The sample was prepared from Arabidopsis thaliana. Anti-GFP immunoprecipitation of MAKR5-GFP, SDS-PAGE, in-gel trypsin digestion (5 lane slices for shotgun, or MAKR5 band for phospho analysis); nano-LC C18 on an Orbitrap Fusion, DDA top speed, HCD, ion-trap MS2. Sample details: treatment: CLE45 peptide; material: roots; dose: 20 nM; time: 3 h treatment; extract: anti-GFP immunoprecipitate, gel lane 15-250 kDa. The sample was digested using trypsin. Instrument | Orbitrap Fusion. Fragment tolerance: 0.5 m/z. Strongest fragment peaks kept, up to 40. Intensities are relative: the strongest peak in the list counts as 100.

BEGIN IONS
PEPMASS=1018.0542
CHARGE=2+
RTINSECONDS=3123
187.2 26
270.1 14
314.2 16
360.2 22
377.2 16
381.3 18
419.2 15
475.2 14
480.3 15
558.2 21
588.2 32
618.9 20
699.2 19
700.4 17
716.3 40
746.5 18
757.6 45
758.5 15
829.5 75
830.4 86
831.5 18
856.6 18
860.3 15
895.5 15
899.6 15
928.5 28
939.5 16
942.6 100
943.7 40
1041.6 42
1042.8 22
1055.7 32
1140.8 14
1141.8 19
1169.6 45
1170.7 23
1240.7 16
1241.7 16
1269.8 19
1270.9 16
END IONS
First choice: SSLMLAYEVNAVGPILVMK (probable)
Mods: none | Chemical formula: C92H155N21O26S2 | Calculated monoisotopic mass: 2034.0894 Da | Intensity explained: 27% | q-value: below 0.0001 | Order taken from the database: S1-M4, L5-Y7, N10-A11, P14-L16, V17-K19
What each peak is: y(7) 757.6, y(10) 1041.6, y(10) isotope 1042.8, y(3)-NH3 360.2, y(12) 1269.8, y(8) 856.6, y(6) 700.4, y(12) isotope 1270.9, y(3) 377.2, y(7) isotope 758.5, b(4) 419.2, b(8) 895.5, y(11) 1140.8, b(3)-H2O 270.1